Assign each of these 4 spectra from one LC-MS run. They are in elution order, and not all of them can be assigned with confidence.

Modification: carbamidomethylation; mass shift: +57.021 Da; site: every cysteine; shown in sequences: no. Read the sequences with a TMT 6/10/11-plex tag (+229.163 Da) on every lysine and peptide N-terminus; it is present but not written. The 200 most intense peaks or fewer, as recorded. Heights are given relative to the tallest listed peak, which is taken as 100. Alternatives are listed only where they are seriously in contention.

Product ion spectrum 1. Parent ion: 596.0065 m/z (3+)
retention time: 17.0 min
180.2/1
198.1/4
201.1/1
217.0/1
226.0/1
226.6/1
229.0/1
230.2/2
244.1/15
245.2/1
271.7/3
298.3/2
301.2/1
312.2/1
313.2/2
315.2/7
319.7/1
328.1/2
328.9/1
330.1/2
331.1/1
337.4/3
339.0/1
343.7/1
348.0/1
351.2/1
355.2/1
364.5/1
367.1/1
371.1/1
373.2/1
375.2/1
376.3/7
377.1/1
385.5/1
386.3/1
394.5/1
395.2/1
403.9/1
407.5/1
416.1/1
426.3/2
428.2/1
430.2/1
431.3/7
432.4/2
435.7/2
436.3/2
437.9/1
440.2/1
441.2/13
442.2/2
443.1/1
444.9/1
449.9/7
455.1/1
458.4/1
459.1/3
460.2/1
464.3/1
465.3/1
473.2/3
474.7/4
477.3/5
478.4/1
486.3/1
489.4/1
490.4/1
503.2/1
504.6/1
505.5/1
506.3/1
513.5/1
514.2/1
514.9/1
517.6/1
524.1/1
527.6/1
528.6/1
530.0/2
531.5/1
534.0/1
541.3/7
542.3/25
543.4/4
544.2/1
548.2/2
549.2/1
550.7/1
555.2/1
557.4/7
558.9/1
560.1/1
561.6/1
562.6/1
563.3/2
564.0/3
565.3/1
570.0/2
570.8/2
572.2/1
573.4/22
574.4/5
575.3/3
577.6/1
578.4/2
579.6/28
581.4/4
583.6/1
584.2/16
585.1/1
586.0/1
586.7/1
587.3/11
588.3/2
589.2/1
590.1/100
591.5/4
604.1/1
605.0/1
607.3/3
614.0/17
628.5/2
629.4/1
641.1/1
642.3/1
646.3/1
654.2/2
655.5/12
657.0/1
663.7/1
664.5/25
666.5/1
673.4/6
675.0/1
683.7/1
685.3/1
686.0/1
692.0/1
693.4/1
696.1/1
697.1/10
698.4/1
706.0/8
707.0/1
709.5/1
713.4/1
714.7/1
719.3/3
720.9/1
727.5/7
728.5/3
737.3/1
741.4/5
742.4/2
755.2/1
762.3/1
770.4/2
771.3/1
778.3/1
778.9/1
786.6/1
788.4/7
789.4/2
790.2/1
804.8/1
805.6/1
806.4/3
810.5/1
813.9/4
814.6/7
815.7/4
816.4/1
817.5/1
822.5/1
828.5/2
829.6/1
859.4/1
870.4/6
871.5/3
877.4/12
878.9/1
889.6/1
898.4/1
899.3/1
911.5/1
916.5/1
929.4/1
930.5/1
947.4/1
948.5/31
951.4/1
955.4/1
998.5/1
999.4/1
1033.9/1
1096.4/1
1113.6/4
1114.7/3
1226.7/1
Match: no peptide assigned

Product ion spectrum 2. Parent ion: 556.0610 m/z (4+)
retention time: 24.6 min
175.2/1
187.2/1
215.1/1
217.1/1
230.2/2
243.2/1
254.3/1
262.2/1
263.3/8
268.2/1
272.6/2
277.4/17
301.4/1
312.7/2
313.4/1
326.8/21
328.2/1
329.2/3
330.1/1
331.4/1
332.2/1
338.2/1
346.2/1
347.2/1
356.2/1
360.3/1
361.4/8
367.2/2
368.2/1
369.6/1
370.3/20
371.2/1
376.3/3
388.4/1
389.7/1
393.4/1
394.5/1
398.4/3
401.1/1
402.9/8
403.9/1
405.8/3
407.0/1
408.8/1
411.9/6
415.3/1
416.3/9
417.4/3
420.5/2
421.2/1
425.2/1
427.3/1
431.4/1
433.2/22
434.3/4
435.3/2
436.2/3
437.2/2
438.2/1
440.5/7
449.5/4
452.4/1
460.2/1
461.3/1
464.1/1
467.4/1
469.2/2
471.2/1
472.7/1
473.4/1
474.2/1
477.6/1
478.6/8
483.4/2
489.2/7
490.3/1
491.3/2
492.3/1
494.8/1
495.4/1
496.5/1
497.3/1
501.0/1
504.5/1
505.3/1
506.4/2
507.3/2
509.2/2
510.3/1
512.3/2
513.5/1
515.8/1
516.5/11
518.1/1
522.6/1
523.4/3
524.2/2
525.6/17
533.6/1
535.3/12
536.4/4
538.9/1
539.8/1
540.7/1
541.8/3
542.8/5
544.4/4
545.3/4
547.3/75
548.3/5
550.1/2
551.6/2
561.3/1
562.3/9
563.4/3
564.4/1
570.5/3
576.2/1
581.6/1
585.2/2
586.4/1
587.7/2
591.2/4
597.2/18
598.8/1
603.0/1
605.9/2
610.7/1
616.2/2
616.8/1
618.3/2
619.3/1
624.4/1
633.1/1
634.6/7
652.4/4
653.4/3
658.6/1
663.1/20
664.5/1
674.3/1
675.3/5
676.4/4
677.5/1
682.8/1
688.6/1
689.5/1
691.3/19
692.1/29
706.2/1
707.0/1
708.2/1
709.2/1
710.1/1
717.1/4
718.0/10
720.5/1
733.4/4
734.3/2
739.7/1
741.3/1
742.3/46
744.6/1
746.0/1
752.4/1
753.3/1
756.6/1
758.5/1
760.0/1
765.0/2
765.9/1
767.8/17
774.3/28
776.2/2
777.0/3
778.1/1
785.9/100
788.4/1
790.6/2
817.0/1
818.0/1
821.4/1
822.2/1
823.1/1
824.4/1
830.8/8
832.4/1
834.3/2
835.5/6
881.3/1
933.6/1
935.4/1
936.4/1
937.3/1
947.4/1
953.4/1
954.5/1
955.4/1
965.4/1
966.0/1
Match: VSHVSTGGGASLELLEGK + a sodium ion in place of a proton (+21.982 Da) (site open) 0.90
Annotated peaks:
277.4,b3++
326.8,b4++
329.2,b1+
370.3,b5++
376.3,y1+
416.3,b2+
417.4,b2+ 13C
433.2,y2+
434.3,y2+ 13C
535.3,b3-H2O+
536.4,b3-H2O+ 13C
541.8,b10++
562.3,y3+
563.4,y3+ 13C
652.4,b4+
663.1,y11++
675.3,y4+
691.3,y12++
742.3,y13++
774.3,b14++
785.9,y14++

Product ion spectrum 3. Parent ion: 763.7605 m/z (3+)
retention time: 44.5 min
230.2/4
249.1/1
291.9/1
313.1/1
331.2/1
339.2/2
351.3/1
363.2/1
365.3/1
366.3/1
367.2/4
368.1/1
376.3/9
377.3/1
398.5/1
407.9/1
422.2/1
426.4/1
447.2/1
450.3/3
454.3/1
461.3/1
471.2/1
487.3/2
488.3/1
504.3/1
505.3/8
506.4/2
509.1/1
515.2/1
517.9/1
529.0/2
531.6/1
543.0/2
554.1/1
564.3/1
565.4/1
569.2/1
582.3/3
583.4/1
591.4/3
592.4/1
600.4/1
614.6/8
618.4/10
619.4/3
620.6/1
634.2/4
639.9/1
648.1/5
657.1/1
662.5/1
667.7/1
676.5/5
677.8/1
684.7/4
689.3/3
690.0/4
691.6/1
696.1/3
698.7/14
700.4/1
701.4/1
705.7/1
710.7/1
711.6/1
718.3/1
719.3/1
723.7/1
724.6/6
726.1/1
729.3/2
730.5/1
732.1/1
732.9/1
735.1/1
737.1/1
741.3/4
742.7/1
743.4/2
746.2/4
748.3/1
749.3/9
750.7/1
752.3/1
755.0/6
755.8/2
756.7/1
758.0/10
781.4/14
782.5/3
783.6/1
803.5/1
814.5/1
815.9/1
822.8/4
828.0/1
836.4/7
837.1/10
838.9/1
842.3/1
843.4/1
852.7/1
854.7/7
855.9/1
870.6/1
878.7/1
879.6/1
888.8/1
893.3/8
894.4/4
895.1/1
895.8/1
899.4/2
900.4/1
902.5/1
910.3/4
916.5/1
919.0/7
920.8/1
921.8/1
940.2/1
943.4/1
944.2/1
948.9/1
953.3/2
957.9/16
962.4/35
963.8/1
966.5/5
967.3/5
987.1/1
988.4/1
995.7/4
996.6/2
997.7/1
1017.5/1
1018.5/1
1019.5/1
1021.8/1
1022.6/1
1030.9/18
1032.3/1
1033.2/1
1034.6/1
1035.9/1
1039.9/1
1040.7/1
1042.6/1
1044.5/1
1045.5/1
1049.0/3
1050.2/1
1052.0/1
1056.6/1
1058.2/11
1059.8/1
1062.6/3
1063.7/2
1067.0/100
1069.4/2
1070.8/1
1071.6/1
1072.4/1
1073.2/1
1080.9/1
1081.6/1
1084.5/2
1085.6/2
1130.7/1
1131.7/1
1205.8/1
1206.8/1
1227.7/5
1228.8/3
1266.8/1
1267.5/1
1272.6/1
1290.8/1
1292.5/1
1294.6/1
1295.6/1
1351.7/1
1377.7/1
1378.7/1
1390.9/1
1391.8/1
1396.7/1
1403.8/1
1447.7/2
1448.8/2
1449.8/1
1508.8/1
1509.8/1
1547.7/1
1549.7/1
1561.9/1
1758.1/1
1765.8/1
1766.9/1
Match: none found

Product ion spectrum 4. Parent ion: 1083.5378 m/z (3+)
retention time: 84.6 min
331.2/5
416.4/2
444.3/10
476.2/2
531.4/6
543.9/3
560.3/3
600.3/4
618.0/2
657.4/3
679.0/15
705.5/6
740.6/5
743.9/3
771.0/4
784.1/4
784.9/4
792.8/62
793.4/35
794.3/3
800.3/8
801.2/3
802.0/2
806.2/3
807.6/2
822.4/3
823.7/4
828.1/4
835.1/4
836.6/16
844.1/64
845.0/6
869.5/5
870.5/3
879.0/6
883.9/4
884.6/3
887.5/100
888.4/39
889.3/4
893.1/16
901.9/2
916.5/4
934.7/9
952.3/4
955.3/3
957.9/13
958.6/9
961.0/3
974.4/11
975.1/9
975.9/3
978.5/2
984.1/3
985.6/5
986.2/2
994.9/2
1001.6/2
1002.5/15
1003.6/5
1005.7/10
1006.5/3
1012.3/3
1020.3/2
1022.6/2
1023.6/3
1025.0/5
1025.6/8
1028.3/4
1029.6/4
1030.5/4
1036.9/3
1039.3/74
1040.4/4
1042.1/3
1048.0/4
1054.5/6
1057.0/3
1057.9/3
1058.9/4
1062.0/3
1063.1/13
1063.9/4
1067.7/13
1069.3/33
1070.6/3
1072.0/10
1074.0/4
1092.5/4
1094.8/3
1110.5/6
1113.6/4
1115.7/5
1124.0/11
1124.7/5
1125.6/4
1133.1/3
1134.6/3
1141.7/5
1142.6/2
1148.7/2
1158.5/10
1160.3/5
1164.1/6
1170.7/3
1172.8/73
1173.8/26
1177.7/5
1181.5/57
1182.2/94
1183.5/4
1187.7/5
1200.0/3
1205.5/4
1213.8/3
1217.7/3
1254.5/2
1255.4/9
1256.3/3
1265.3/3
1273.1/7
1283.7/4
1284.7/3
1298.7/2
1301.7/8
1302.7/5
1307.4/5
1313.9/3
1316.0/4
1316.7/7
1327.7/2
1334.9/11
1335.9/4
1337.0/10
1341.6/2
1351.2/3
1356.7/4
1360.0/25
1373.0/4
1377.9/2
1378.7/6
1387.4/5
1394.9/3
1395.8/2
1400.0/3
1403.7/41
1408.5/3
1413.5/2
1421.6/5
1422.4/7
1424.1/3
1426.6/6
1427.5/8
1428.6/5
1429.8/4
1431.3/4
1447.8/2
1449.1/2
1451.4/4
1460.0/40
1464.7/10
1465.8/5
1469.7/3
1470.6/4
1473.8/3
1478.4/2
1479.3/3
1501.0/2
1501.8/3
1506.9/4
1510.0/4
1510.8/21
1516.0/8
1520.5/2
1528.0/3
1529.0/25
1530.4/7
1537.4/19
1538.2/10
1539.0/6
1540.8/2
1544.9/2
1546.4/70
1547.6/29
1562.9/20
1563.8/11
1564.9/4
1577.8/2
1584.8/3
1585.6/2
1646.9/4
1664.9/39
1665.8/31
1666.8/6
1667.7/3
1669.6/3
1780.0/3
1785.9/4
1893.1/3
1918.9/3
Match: not identified

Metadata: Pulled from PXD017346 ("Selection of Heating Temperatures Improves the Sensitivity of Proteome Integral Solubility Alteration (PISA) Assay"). The sample material stems from Homo sapiens. The study evaluates how the choice of heating temperatures affects the sensitivity of the proteome integral solubility alteration (PISA) thermal shift assay. Human cell line lysate was treated with a ligand (here 10 mM NAD) or control, heated at selected temperatures (52 and 54 °C), and the soluble fractions were compared by TMT-based quantitative proteomics. Recorded for this sample: material: cell line lysate. For digestion, trypsin was used. The spectra come from Orbitrap Fusion, and fragmentation was by CID. Fragment masses are of low resolution, good to about 0.5 m/z.